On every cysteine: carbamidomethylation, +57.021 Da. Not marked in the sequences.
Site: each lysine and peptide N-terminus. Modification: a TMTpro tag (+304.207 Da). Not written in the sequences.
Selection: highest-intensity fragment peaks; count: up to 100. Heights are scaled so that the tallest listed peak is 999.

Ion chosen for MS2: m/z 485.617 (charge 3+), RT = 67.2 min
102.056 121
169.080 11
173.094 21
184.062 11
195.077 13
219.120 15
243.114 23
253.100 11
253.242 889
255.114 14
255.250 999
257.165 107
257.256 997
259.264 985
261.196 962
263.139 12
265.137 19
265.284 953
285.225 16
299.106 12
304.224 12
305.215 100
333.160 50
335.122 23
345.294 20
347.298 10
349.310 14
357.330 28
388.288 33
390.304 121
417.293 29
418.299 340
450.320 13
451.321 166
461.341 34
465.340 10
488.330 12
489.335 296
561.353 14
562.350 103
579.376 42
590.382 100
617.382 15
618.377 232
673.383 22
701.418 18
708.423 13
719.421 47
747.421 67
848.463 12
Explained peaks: 451.321: y1 +K, 579.376: y2 +Q, 708.423: y3 +E, 418.299: b1 +L, 489.335: b2 +A, 618.377: b3 +E, 747.421: b4 +E, 562.350: y2-NH3, 390.304: a1, 461.341: a2, 590.382: a3, 719.421: a4, 102.056: imm E, 305.215: tag ion
Candidates, best first:
1) LAEEEQK - almost certain
Elemental formula: C51[13C]14H109N11[15N]4O21; Calculated monoisotopic mass: 1453.8274 Da; Matched intensity: 22%; Bonds covered: 6 of 6

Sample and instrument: Source organism: Cricetulus griseus. The sample: run type: fraction series; strain: CHO-K1 GS; material: cells; extract: tryptic peptides, high pH reversed-phase fraction; fraction: fraction 1. Proteins were cut into peptides with trypsin. MS instrument: timsTOF Pro.